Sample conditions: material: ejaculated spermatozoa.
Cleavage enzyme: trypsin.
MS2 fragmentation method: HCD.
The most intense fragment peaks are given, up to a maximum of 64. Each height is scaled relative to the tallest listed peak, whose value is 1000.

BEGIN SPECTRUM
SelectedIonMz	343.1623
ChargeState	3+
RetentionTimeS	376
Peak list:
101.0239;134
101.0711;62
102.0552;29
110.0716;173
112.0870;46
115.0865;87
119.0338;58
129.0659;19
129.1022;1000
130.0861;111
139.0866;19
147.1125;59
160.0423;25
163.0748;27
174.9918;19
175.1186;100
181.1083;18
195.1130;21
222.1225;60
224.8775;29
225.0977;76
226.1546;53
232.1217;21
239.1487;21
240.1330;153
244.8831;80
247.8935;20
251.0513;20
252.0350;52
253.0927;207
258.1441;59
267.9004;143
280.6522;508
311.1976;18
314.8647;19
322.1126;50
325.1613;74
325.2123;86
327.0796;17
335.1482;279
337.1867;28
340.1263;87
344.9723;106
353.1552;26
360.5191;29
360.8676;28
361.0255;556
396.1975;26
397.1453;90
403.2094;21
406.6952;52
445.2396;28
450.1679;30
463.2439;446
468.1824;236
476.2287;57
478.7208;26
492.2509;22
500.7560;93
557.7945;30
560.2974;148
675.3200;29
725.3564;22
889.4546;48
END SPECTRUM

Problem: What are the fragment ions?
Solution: 175.1186 [y1], 335.1482 [y2], 463.2439 [y3], 232.1217 [y3++], 560.2974 [y4], 280.6522 [y4++], 675.3200 [y5], 406.6952 [y6++], 478.7208 [y8++], 129.0659 [b2], 353.1552 [b4], 468.1824 [b5], 450.1679 [b5-H2O], 101.0711 [a2], 325.1613 [a4], 322.1126 [int(SHD-H2O)], 340.1263 [int(SHD)], 397.1453 [int(GSHD)], 110.0716 [imm H], 112.0870 [imm R-NH3]

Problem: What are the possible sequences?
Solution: AGSHDPKC[Carbamidomethyl]R (confidence 99%)

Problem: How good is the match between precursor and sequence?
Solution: The mass error is -1.4 ppm, as the calculated m/z is 343.1628.